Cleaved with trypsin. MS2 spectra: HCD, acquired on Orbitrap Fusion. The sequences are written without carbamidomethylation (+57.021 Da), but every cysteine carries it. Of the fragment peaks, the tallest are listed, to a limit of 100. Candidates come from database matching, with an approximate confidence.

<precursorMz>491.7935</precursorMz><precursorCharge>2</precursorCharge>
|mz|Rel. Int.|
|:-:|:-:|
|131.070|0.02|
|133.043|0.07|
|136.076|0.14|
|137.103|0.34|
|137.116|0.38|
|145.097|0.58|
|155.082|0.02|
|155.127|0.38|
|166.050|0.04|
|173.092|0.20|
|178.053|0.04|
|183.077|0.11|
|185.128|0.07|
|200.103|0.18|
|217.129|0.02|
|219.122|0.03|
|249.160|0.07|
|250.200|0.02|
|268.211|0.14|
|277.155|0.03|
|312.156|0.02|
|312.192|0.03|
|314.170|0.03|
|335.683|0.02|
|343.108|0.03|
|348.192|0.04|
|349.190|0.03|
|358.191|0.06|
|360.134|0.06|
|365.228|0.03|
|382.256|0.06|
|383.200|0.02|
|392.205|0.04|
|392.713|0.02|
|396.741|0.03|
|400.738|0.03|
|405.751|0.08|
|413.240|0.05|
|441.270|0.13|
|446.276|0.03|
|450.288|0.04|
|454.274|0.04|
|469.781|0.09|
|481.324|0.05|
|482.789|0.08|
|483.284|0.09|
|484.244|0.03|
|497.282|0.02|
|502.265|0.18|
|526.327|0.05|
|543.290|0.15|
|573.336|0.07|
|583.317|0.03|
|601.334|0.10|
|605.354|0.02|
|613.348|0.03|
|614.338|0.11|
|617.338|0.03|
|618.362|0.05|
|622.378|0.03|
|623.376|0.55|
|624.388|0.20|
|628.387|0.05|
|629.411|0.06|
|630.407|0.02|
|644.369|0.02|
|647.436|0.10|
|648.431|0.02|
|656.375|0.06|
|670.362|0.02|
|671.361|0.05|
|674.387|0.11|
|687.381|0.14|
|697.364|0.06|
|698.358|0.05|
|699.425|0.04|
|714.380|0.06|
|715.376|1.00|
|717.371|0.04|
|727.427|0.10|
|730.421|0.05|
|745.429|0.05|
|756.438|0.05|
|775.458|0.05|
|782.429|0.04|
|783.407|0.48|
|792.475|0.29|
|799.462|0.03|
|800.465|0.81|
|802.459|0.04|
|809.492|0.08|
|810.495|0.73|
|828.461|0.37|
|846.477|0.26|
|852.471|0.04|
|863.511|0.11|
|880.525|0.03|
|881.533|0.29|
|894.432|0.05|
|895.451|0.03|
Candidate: TAYR[Label:13C(6)15N(4)]VNLK[Label:13C(6)15N(2)]
Confidence in the match: 99%
Modified residues: a heavy SILAC label on R4 and a heavy SILAC label on K8 | Formula: C31[13C]12H73N7[15N]6O12 | Matched intensity: 56% | Order taken from the database: none
Fragment ions: 155.127: y1 | 268.211: y2 | 382.256: y3 | 481.324: y4 | 647.436: y5 | 810.495: y6 | 405.751: y6++ | 881.533: y7 | 441.270: y7++ | 173.092: b2 | 502.265: b4 | 601.334: b5 | 715.376: b6 | 358.191: b6++ | 828.461: b7 | 137.116: y1-H2O | 250.200: y2-H2O | 365.228: y3-NH3 | 630.407: y5-NH3 | 155.082: b2-H2O | 583.317: b5-H2O | 697.364: b6-H2O | 349.190: b6-H2O++ | 145.097: a2 | 573.336: a5 | 687.381: a6 | 800.465: a7 | 482.789: precursor-H2O++ | 483.284: precursor-NH3++ | 543.290: int YR[Label:13C(6)15N(4)]VN | 136.076: Y immonium